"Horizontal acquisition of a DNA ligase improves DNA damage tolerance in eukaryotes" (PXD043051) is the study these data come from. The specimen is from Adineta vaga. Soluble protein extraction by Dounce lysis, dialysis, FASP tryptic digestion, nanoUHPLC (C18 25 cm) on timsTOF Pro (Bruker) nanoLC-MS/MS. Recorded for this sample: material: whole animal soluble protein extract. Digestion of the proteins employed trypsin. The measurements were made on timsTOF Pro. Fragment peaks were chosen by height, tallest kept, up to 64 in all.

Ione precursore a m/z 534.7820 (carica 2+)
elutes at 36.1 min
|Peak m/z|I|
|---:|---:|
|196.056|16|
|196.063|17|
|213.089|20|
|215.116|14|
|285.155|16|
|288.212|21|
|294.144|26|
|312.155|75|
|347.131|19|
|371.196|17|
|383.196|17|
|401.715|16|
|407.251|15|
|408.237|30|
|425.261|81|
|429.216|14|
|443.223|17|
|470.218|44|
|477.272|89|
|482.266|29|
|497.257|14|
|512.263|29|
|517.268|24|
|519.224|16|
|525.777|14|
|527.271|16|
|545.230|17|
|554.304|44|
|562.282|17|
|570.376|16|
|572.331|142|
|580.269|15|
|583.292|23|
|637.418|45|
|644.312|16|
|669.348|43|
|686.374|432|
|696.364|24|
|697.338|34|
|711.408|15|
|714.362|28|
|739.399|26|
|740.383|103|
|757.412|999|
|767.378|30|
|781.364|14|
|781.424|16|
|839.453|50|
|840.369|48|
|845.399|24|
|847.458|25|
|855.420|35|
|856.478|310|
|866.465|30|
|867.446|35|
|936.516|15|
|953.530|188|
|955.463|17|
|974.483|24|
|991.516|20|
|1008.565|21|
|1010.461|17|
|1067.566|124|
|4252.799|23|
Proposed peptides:
1. DPVANFHLR [firm]
Formula: C48H73N15O13
Monoisotopic mass: 1067.5512 Da
Precursor mass error: -1.7 ppm
Intensity explained: 73%
Peak identities: 425.261 is y3; 572.331 is y4; 686.374 is y5; 757.412 is y6; 856.478 is y7; 953.530 is y8; 477.272 is y8(2+); 213.089 is b2; 312.155 is b3; 383.196 is b4; 644.312 is b6; 781.364 is b7; 407.251 is y3-H2O; 408.237 is y3-NH3; 669.348 is y5-NH3; 740.383 is y6-NH3; 839.453 is y7-NH3; 936.516 is y8-NH3; 294.144 is b3-H2O; 525.777 is parent-H2O(2+); 285.155 is VAN internal; 470.218 is ANFH internal; 512.263 is NFHL internal